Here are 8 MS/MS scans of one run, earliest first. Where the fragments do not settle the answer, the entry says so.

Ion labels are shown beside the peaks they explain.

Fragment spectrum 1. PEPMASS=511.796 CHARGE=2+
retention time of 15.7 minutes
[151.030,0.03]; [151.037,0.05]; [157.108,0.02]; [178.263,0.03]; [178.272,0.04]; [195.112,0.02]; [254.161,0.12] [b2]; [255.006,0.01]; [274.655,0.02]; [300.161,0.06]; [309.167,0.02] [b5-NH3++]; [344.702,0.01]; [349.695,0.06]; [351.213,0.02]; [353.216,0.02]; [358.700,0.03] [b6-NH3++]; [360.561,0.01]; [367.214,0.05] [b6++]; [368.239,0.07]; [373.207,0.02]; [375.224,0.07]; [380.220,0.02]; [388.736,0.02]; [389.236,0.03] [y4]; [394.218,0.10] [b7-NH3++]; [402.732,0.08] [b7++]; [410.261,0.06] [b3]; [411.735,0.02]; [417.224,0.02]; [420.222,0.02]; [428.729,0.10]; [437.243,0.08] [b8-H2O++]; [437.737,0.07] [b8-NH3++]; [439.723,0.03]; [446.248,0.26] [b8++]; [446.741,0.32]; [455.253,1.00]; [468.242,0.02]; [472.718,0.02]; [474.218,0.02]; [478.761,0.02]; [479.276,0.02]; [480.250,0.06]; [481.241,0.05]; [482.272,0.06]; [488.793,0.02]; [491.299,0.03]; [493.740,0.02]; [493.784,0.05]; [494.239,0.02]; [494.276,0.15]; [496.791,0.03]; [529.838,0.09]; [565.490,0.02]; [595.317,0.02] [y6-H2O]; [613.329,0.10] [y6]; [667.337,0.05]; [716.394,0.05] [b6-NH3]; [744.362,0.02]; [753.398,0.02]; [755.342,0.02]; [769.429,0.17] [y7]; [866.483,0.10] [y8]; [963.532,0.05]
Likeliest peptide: RPRHSVASL (very high)

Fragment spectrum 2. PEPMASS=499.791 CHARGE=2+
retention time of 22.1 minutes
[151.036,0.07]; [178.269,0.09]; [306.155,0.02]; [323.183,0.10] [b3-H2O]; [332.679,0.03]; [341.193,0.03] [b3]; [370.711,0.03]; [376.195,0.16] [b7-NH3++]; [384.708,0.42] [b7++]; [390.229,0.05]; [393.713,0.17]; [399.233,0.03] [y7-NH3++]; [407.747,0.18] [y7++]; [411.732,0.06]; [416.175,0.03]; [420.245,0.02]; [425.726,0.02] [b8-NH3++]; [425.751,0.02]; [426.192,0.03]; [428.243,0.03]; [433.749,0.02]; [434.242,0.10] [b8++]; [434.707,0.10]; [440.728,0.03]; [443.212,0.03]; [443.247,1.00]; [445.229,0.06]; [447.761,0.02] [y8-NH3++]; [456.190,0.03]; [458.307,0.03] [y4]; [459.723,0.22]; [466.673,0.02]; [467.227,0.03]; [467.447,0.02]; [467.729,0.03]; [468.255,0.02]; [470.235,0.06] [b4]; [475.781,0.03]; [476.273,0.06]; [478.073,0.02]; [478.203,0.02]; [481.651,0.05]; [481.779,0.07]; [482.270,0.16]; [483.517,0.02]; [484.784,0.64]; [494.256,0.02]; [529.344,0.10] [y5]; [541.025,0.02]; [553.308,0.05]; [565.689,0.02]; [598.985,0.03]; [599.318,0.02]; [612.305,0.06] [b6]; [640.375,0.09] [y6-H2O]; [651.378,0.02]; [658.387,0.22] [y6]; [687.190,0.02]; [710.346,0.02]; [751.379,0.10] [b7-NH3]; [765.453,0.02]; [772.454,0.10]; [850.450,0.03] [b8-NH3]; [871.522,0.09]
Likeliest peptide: SPREAARVL (very high)

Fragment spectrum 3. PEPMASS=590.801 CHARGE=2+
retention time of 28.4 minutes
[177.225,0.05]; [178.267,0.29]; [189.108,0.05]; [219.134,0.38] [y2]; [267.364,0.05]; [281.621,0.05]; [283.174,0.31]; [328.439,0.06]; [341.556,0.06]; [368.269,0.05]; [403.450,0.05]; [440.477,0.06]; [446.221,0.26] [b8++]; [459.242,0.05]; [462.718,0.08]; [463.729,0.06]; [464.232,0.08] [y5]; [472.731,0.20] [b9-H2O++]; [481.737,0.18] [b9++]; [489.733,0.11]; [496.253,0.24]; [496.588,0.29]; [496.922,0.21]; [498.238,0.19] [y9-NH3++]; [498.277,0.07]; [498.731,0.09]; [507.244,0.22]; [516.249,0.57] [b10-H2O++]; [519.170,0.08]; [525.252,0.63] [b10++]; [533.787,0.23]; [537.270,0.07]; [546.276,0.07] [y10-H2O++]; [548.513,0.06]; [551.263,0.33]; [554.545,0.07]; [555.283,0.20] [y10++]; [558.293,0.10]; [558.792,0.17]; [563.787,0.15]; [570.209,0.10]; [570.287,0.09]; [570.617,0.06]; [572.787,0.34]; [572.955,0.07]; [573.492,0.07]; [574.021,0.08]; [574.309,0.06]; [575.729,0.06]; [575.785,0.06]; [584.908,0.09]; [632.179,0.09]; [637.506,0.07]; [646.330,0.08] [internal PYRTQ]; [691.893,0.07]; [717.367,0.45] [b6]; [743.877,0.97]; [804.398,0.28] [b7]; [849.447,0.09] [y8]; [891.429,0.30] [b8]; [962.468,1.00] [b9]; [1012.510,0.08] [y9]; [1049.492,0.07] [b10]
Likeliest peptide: APYRTQSSASL (very high)

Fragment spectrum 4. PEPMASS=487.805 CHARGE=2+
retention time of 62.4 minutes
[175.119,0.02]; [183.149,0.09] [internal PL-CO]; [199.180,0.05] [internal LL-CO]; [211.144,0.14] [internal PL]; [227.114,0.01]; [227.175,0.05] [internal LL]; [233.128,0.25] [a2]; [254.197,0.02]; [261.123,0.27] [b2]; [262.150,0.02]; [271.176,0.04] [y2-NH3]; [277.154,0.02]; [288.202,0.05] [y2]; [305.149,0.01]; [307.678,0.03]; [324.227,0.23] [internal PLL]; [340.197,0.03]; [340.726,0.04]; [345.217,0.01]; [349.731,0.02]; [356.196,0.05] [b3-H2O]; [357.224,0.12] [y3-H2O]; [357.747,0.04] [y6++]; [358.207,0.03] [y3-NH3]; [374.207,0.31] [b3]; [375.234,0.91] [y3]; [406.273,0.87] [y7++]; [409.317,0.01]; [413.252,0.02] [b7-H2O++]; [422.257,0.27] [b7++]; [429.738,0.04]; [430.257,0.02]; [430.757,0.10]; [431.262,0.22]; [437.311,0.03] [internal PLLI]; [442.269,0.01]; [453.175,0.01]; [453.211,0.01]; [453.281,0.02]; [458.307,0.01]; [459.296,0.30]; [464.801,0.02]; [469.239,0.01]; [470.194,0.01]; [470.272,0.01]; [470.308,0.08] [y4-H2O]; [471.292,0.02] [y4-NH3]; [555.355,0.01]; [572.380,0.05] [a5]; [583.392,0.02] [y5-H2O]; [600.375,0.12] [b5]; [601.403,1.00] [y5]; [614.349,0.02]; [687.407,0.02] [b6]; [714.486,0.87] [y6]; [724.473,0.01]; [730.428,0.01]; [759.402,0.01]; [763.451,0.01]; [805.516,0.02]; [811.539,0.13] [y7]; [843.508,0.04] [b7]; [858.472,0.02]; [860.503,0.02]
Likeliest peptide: YPLLISRI (high)

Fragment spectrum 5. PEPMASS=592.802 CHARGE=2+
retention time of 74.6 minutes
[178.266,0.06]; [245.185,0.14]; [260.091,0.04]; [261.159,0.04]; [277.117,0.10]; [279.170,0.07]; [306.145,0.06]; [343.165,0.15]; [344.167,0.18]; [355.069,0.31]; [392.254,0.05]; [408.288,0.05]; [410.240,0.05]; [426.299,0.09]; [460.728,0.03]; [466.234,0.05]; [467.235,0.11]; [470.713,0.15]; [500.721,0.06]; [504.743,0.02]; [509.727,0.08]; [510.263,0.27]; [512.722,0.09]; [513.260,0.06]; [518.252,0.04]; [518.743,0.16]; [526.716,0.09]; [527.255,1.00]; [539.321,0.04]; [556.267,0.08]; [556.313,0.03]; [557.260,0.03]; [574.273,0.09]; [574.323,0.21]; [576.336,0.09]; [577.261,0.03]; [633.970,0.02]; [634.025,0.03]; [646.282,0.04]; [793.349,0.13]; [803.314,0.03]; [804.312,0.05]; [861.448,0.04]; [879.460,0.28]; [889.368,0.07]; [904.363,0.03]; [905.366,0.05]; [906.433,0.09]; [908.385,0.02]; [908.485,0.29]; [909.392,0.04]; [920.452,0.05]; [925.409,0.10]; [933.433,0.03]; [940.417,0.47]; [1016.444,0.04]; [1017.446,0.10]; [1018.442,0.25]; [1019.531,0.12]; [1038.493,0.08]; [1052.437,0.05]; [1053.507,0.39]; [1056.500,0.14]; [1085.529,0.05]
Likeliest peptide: no peptide assigned

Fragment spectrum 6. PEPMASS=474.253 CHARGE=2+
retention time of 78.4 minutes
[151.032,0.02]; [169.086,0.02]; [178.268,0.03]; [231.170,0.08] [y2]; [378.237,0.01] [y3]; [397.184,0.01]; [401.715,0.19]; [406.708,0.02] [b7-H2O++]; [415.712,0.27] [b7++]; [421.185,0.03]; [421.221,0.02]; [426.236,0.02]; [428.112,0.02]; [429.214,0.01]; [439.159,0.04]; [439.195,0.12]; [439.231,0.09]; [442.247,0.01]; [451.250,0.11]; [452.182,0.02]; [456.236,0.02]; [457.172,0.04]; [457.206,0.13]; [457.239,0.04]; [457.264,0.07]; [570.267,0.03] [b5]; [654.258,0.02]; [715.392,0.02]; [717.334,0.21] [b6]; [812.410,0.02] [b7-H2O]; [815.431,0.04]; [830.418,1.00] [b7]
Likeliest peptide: DGFHIFIV (moderate)

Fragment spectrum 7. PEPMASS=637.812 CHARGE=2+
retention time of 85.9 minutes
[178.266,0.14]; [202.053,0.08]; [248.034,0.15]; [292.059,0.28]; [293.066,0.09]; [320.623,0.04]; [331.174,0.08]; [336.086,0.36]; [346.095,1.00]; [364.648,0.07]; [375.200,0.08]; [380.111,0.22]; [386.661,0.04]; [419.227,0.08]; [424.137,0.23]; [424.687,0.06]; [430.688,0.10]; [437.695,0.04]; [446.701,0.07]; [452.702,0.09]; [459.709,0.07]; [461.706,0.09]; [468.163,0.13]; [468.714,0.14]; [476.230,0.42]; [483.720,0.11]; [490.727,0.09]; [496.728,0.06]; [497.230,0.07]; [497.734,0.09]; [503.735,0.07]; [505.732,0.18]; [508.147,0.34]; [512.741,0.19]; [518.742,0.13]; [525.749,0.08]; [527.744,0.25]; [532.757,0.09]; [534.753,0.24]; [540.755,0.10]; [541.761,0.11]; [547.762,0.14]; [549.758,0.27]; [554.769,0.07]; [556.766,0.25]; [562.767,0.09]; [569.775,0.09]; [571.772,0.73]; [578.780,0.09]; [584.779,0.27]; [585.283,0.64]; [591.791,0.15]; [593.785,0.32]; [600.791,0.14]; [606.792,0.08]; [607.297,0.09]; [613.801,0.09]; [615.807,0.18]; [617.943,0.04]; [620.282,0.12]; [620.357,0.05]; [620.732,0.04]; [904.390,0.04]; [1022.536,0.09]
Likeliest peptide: no peptide assigned

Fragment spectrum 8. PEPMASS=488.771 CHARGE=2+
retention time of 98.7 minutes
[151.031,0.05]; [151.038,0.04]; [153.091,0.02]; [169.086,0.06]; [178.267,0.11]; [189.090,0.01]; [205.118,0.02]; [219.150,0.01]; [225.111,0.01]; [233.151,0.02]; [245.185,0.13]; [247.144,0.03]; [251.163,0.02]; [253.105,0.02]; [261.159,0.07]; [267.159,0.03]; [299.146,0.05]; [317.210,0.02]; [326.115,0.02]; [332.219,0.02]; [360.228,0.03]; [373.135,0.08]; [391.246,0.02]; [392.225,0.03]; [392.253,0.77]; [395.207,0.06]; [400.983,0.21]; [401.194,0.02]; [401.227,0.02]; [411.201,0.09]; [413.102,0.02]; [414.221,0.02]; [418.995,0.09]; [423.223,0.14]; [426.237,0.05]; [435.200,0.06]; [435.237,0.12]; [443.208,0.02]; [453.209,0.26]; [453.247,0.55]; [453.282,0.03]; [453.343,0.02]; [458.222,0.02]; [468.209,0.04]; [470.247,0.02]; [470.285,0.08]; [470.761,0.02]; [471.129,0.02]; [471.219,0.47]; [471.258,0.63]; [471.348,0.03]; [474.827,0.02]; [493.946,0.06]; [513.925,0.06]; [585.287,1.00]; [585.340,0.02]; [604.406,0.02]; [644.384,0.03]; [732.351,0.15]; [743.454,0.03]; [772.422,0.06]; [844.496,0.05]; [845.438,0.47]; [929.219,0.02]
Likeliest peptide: no confident match

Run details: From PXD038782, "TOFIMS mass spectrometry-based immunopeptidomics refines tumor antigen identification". The specimen is from Homo sapiens. Recorded for this sample: extract: HLA ligand immunoaffinity purification; method: Orbitrap Fusion Lumos DDA. No protease was used to prepare these peptides. The experiment used CID for fragmentation.